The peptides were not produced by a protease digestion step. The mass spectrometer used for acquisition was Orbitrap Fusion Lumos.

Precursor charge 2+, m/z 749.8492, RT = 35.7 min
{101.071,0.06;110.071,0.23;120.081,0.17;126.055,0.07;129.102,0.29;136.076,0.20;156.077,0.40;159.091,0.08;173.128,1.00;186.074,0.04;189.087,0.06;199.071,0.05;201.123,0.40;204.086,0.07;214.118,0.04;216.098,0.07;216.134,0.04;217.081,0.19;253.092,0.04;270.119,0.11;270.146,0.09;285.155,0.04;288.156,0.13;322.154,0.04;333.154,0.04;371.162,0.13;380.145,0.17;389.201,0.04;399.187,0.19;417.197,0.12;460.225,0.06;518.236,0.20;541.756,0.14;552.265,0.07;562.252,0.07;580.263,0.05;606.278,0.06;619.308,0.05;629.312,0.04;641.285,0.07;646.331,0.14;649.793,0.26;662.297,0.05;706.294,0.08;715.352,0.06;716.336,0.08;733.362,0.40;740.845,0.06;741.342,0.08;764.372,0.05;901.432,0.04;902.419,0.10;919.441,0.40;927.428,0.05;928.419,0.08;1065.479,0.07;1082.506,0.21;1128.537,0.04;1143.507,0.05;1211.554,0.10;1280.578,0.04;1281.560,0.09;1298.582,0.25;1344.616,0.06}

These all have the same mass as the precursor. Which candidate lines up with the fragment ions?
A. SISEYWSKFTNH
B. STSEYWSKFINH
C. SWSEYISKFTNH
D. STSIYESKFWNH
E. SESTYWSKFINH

Choice A, SISEYWSKFTNH.

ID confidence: 99%
Peaks accounted for:
ion	m/z
a2	173.128
y1	156.077
y7	919.441
y6	733.362
b2	201.123
y10(2+)	649.793
y10	1298.582
immonium H	110.071
y8	1082.506
y4	518.236
immonium Y	136.076
b4-H2O	399.187
int(SE)	217.081
immonium F	120.081
int(SEY)	380.145
y5	646.331
y8(2+)	541.756
b3	288.156
b4	417.197
y2	270.119
y7-NH3	902.419
y9	1211.554
b3-H2O	270.146
y10-NH3	1281.560
y6-NH3	716.336
p-NH3(2+)	741.342
immonium W	159.091
int(TN)	216.098
y8-NH3	1065.479
b5-H2O	562.252
a5	552.265
y10-NH3(2+)	641.285
y9(2+)	606.278
p-H2O(2+)	740.845
y6-H2O	715.352
int(SE-CO)	189.087
y7(2+)	460.225
b5	580.263
int(SE-H2O)	199.071
y7-H2O	901.432
y2-NH3	253.092
b9	1128.537
a4	389.201
y10-H2O	1280.578
int(SK)	216.134